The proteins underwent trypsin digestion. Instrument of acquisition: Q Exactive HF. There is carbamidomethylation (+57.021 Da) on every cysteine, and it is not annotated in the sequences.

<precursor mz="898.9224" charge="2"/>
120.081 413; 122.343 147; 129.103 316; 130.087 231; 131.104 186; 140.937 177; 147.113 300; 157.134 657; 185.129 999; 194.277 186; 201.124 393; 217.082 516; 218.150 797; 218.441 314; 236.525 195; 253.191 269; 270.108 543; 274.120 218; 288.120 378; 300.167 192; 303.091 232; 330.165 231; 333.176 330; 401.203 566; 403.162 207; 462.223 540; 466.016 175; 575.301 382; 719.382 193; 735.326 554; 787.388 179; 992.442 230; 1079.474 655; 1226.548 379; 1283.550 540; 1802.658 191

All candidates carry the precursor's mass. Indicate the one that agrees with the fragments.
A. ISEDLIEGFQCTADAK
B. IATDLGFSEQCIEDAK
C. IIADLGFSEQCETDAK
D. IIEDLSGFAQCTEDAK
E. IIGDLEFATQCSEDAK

B
Matches (b and y ions) = 5 for A, 12 for B, 3 for C, 4 for D and 4 for E.

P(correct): 99%
Annotation: {"b2": 185.13, "y2": 218.15, "a2": 157.13, "y9": 1079.47, "b4": 401.20, "y6": 735.33, "ATD-18 internal": 270.11, "y4": 462.22, "y11": 1283.55, "TD internal": 217.08, "immonium F": 120.08, "y2-17": 201.12, "y5": 575.30, "y10": 1226.55, "ATD internal": 288.12, "y3": 333.18, "y1-18": 129.10, "y1": 147.11, "TDL internal": 330.17, "y1-17": 130.09, "y8": 992.44, "CI internal": 274.12, "CIE internal": 403.16, "b8-18": 787.39}